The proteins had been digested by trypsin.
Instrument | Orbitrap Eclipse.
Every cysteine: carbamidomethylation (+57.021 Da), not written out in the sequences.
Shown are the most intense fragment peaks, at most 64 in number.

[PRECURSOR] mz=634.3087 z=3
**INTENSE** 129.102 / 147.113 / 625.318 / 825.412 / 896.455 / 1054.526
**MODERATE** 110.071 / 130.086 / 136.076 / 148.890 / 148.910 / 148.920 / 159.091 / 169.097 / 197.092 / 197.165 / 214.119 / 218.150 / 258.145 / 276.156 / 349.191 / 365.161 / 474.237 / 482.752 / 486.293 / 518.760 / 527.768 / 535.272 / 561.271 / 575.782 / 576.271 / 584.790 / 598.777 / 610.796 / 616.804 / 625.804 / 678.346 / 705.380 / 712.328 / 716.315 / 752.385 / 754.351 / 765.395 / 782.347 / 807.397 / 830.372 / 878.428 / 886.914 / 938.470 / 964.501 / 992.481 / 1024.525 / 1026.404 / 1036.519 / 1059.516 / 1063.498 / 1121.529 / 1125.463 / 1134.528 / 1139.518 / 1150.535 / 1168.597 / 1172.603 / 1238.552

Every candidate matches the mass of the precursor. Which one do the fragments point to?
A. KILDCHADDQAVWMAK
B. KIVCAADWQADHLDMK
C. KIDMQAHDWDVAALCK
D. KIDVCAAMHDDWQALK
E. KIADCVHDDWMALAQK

A; KILDCHADDQAVWMAK.

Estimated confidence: near certain, 99%
Assignments: {"147.113": "y1 +K", "218.150": "y2 +A", "349.191": "y3 +M", "535.272": "y4 +W", "705.380": "y6 +AV", "1063.498": "y9 +DDQ", "1134.528": "y10 +A", "716.315": "y12++ +CH", "830.372": "y14++ +LD", "886.914": "y15++ +I", "598.777": "b10++", "129.102": "y1-H2O", "130.086": "y1-NH3", "110.071": "immonium H", "159.091": "immonium W"}